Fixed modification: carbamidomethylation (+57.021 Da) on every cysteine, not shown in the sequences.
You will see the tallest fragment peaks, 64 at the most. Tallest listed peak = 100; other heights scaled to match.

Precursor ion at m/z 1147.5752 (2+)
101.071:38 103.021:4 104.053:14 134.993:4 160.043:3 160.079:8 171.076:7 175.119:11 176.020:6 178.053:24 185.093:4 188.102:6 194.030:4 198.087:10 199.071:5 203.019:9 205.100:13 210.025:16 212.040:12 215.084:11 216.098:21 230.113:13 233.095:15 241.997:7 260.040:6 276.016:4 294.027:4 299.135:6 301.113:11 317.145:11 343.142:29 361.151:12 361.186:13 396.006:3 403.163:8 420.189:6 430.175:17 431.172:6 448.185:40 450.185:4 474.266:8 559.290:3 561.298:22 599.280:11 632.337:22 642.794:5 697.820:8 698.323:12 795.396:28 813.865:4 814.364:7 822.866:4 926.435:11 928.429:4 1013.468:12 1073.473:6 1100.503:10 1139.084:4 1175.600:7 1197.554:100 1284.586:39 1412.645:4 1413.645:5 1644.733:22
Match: EAIVNSCVFVHQTLHQANAR
Assignment confidence: 0.60
Next best: other (0.40)
Interpreted peaks: 101.071 is imm. Q, 175.119 is y(1), 1175.600 is y(10), 1139.084 is prec-NH3 2+, 559.290 is y(5)

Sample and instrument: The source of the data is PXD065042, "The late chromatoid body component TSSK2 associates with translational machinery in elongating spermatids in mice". This sample is of Mus musculus origin. Recorded for this sample: strain: C57BL/6; material: testis lysate; treatment: anti-TSSK2 immunoprecipitation; extract: co-immunoprecipitation on Protein G beads. The digest was prepared with trypsin. Spectra from Q Exactive HF, fragmentation method HCD.